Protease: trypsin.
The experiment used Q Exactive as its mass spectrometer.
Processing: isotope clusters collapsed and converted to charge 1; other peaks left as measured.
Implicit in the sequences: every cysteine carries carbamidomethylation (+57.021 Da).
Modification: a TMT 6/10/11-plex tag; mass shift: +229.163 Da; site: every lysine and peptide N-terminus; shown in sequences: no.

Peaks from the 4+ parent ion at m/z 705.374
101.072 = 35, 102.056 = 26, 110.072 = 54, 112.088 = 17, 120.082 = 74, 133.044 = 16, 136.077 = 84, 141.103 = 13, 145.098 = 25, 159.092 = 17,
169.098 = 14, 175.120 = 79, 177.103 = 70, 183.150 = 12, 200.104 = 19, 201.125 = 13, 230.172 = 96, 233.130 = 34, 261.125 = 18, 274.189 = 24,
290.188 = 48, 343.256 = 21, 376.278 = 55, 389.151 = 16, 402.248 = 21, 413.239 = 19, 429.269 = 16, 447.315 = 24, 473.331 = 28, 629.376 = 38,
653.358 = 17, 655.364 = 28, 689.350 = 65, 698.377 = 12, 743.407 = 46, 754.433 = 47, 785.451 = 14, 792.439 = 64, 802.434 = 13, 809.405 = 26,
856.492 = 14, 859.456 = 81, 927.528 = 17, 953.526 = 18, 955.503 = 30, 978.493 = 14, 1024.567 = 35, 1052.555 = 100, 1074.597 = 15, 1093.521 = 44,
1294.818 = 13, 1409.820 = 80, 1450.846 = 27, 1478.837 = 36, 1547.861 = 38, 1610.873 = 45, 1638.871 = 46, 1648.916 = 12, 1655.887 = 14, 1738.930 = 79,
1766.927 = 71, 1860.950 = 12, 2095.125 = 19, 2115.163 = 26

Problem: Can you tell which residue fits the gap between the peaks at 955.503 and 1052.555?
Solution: The difference is 97.052, which corresponds to proline (P), residue mass 97.053.

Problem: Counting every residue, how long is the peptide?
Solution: Residues: 22.

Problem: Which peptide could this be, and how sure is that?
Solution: LCGELGVPRPVACQPYYNLLNR
Match confidence: confident

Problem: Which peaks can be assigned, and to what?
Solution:
175.120  y1
402.248  y3
629.376  y5
792.439  y6
955.503  y7
1052.555  y8
1860.950  y15
343.256  b1
689.350  b4
802.434  b5
859.456  b6
1478.837  b12
1638.871  b13
1766.927  b14
1450.846  a12
1610.873  a13
1738.930  a14
101.072  imm. Q
102.056  imm. E
112.088  imm. R-NH3
133.044  imm. C(cam)
136.077  imm. Y
230.172  whole tag

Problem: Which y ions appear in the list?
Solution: y1, y3, y5, y6, y7, y8 and y15.

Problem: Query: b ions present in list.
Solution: b1, b4, b5, b6, b12, b13 and b14.

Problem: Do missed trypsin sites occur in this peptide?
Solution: None were missed.